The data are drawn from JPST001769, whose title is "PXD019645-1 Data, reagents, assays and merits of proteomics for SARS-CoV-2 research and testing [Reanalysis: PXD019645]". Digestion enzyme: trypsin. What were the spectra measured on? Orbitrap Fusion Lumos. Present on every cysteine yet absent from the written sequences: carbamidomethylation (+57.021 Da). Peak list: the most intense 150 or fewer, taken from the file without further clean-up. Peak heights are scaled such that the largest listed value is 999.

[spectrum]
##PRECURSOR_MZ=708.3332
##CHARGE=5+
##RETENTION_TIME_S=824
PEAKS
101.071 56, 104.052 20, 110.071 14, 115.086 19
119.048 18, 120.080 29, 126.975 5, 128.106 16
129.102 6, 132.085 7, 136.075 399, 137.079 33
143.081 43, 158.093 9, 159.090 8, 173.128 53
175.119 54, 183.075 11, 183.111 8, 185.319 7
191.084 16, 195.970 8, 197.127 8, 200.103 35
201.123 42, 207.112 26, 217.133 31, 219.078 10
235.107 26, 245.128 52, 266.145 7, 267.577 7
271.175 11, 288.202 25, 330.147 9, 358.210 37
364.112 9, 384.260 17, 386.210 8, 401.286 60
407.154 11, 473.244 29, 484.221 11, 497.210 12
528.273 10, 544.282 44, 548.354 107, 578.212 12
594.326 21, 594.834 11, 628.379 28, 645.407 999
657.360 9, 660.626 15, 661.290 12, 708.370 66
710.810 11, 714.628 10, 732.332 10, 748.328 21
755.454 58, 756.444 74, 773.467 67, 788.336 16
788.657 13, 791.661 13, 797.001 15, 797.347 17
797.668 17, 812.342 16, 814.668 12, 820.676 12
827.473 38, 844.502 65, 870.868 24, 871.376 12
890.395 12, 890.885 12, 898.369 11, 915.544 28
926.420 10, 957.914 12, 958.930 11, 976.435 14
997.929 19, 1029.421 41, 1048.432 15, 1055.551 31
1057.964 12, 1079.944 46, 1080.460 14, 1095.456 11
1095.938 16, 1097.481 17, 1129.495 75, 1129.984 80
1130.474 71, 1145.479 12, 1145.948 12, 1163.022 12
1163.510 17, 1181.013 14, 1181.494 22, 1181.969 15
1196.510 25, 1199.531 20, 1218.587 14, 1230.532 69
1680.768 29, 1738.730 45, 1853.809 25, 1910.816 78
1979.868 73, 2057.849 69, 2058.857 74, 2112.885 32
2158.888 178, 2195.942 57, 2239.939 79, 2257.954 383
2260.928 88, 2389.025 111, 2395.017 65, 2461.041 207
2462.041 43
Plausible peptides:
#1 VTM(+15.99)DDFLTAHHEMGHIQYDMAYAAQPFLLR | fairly high
#2 VTMDDFLTAHHEM(+15.99)GHIQYDMAYAAQPFLLR | very low
The doubt is over which residue is modified.
Chemical formula: C158H233N41O46S3 | Share of listed intensity explained: 61% | Bonds covered: 16 of 29 | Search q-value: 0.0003 | Order taken from the database: V1-T2, M3-D5, F6-H15, Y18-D19
Fragment ions (top candidate): 175.119: y1; 288.202: y2; 401.286: y3; 548.354: y4; 645.407: y5; 773.467: y6; 844.502: y7; 915.544: y8; 201.123: b2; 578.212: b5; 1738.730: b15; 926.420: b16^2; 1979.868: b17; 660.626: b17^3; 2257.954: b19; 1129.495: b19^2; 2389.025: b20; 797.001: b20^3; 1230.532: b21^2; 820.676: b21^3; 158.093: y1-NH3; 271.175: y2-NH3; 384.260: y3-NH3; 628.379: y5-NH3; 756.444: y6-NH3; 827.473: y7-NH3; 183.111: b2-H2O; 330.147: b3-H2O; 2239.939: b19-H2O; 173.128: a2; 115.086: internal AA-CO; 143.081: internal AA; 200.103: internal AQ; 207.112: internal AY-CO; 217.133: internal PF-CO; 235.107: internal AY; 245.128: internal PF; 358.210: internal PFL; 407.154: internal QYD; 101.071: Q immonium; 104.052: M immonium; 110.071: H immonium; 120.080: F immonium; 136.075: Y immonium; 137.079: Y immonium+i